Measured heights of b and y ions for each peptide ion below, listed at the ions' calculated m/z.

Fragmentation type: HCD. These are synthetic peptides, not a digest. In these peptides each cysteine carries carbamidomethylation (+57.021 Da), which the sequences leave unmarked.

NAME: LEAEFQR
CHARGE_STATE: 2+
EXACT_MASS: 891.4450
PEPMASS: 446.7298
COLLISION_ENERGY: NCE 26
# m/z, 相対強度, 帰属
175.119, 9.0, y1
243.134, 72.0, b2
303.178, 5.0, y2
314.171, 7.0, b3
450.246, 19.0, y3
579.289, 15.0, y4
650.326, 100.0, y5
779.368, 16.0, y6

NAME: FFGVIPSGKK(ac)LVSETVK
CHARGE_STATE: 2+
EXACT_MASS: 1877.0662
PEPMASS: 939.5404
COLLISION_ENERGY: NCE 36
# m/z, 相対強度, 帰属
147.113, 9.0, y1
246.181, 6.0, y2
295.144, 47.0, b2
347.229, 6.0, y3
352.166, 100.0, b3
451.234, 24.0, b4
563.304, 15.0, y5
565.843, 2.0, y10(2+)
609.359, 6.0, y11(2+)
657.885, 20.0, y12(2+)
658.392, 3.0, b12(2+)
662.372, 10.0, y6
714.427, 2.0, y13(2+)
775.456, 13.0, y7
945.562, 11.0, y8
1130.678, 9.0, y10
1217.710, 7.0, y11
1314.763, 59.0, y12
1315.777, 12.0, b12
1427.847, 6.0, y13

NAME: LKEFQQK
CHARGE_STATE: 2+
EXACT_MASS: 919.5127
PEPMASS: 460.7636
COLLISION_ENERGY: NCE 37
# m/z, 相対強度, 帰属
147.113, 54.0, y1
242.186, 17.0, b2
275.171, 33.0, y2
371.229, 21.0, b3
403.230, 17.0, y3
404.222, 19.0, y6(2+)
550.298, 45.0, y4
679.341, 100.0, y5
807.436, 27.0, y6

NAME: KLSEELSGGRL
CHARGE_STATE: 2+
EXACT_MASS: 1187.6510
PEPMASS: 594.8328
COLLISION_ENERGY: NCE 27
# m/z, 相対強度, 帰属
242.186, 15.0, b2
329.218, 4.0, b3
345.224, 2.0, y3
402.246, 8.0, y4
458.261, 4.0, b4
489.278, 18.0, y5
529.285, 11.0, b10(2+)
530.785, 2.0, y10(2+)
587.304, 8.0, b5
602.362, 21.0, y6
700.388, 8.0, b6
731.405, 17.0, y7
787.420, 4.0, b7
860.447, 13.0, y8
947.479, 100.0, y9
1060.563, 49.0, y10

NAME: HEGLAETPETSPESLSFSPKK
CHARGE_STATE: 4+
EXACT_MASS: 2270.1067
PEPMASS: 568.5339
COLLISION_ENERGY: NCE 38
# m/z, 相対強度, 帰属
147.113, 31.0, y1
267.109, 78.0, b2
275.208, 20.0, y2
303.684, 3.0, y5(2+)
324.130, 26.0, b3
369.674, 3.0, b7(2+)
372.261, 90.0, y3
437.214, 67.0, b4
459.293, 48.0, y4
508.251, 93.0, b5
560.306, 30.0, y10(2+)
603.822, 6.0, y11(2+)
606.361, 32.0, y5
637.294, 100.0, b6
693.393, 95.0, y6
738.342, 31.0, b7
767.393, 9.0, y14(2+)
806.477, 20.0, y7
893.509, 35.0, y8
964.437, 2.0, b9
1022.552, 13.0, y9
1119.604, 41.0, y10
1206.636, 13.0, y11
1307.684, 14.0, y12
1436.727, 7.0, y13